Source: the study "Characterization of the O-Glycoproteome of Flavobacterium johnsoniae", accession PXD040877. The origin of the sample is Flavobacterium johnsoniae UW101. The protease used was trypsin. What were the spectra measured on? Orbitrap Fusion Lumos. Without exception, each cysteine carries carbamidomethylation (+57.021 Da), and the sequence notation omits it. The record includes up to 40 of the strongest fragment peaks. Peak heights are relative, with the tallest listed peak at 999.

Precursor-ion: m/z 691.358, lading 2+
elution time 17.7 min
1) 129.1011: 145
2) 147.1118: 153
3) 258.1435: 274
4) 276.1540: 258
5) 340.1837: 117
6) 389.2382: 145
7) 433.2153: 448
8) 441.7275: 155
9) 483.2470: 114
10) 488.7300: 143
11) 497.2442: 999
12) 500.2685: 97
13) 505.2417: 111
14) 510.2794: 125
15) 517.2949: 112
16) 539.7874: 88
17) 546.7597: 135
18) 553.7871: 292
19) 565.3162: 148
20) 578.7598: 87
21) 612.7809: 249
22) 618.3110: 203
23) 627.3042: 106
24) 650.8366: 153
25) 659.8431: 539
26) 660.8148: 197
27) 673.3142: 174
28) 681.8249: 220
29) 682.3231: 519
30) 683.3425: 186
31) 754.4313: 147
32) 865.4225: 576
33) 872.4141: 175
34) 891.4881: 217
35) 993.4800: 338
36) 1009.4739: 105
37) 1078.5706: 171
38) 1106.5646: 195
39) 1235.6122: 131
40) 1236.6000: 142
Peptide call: RASLHNADQIEK 0.99
Molecular formula: C57H96N20O20 | Matched intensity: 56% | Bond coverage: 6 of 11 | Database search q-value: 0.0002 | Species: Flavobacterium johnsoniae | Residues the ladder does not order: R1-H5, A7-D8
Annotation: 129.1011 = y1-H2O, 147.1118 = y1, 258.1435 = y2-H2O, 276.1540 = y2, 340.1837 = b6++, 389.2382 = y3, 433.2153 = b8++, 488.7300 = b9-NH3++, 497.2442 = b9++, 500.2685 = y4-NH3, 517.2949 = y4, 553.7871 = b10++, 565.3162 = b5, 618.3110 = b11++, 865.4225 = b8, 993.4800 = b9, 1078.5706 = a10, 1106.5646 = b10, 1235.6122 = b11